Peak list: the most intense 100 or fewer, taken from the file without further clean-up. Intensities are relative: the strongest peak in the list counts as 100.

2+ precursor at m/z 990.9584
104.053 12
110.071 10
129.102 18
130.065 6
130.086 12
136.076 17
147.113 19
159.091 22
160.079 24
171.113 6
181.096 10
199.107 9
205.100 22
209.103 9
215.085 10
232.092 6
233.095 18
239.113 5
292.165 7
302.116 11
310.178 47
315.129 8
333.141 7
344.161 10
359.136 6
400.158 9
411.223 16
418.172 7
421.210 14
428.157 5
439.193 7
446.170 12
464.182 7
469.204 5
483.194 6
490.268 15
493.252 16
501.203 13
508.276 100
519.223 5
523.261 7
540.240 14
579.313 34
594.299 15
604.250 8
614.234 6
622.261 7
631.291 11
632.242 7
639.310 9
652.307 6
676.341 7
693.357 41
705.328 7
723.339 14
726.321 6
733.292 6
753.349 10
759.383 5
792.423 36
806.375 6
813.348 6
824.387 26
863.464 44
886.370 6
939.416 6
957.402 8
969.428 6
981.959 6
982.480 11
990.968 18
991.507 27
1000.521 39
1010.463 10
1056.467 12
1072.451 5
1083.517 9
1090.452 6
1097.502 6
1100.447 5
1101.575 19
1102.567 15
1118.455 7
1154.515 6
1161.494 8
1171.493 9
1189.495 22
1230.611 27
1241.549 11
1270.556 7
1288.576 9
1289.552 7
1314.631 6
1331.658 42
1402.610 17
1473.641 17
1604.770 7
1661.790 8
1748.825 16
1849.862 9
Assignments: [(147.113, "y(1)"), (310.178, "y(2)"), (411.223, "y(3)"), (508.276, "y(4)"), (579.313, "y(5)"), (693.357, "y(6)"), (792.423, "y(7)"), (863.464, "y(8)"), (1000.521, "y(9)"), (1101.575, "y(10)"), (1230.611, "y(11)"), (1331.658, "y(12)"), (1604.770, "y(14)"), (1661.790, "y(15)"), (1748.825, "y(16)"), (1849.862, "y(17)"), (233.095, "b(2)"), (464.182, "b(5)"), (1118.455, "b(10)"), (1189.495, "b(11)"), (1402.610, "b(13)"), (1473.641, "b(14)"), (129.102, "y(1)-H2O"), (130.086, "y(1)-NH3"), (292.165, "y(2)-H2O"), (490.268, "y(4)-H2O"), (1314.631, "y(12)-NH3"), (215.085, "b(2)-H2O"), (302.116, "b(3)-H2O"), (359.136, "b(4)-H2O"), (446.170, "b(5)-H2O"), (733.292, "b(7)-H2O"), (1100.447, "b(10)-H2O"), (1171.493, "b(11)-H2O"), (1270.556, "b(12)-H2O"), (205.100, "a(2)"), (1161.494, "a(11)"), (981.959, "p-H2O^2+"), (171.113, "internal AV"), (181.096, "internal PT-H2O"), (199.107, "internal PT"), (209.103, "internal HA"), (232.092, "internal SGS"), (239.113, "internal TH"), (333.141, "internal TSGS"), (418.172, "internal SGSW"), (439.193, "internal ETHA"), (469.204, "internal TETH"), (104.053, "immonium M"), (110.071, "immonium H"), (136.076, "immonium Y"), (159.091, "immonium W")]
Rank 1: MTSGSWTETHAVNAPTYK
Assignment confidence: confident
Formula: C86H129N23O29S
Monoisotopic mass: 1979.9047 Da
Error: -1.3 ppm
Neutral mass: 1979.902 Da
Order not fixed by the main ion series: none

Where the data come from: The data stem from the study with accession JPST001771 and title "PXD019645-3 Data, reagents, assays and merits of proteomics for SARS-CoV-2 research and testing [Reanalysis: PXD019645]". Sample conditions: material: cells. The sample was digested using trypsin. Mass spectrometer: Orbitrap Fusion Lumos.